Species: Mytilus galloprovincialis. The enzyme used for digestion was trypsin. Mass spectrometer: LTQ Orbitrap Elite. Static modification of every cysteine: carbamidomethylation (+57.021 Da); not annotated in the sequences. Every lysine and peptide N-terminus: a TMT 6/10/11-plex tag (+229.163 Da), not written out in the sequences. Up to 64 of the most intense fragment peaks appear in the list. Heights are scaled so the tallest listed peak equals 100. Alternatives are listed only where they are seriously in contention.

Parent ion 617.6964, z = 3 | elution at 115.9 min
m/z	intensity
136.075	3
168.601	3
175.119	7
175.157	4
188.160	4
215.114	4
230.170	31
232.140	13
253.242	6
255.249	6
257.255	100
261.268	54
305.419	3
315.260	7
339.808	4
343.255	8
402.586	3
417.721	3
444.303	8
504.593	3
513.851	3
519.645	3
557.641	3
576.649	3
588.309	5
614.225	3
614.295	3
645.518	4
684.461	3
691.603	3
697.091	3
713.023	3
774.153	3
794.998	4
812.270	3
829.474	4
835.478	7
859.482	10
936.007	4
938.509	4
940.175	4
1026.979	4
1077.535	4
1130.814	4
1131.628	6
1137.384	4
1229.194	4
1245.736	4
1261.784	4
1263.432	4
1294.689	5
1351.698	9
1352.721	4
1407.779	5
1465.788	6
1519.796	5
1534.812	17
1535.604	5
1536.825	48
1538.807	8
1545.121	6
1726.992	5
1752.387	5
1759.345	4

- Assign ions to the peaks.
  175.119 is y1, 232.140 is y2, 588.309 is y5, 1131.628 is y8, 1294.689 is y9, 1407.779 is y10, 343.255 is b1, 444.303 is b2, 835.478 is b5, 215.114 is y2-NH3, 315.260 is a1, 136.075 is immonium Y, 230.170 is whole tag

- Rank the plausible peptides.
  ITLYDKANLEGR
Chance of being right: 99%
Competing matches: none close

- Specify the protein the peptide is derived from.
  Beta/gamma crystallin 'Greek key' domain-containing protein (MGAL_10B016810, A0A8B6BM26), residues 11 to 22.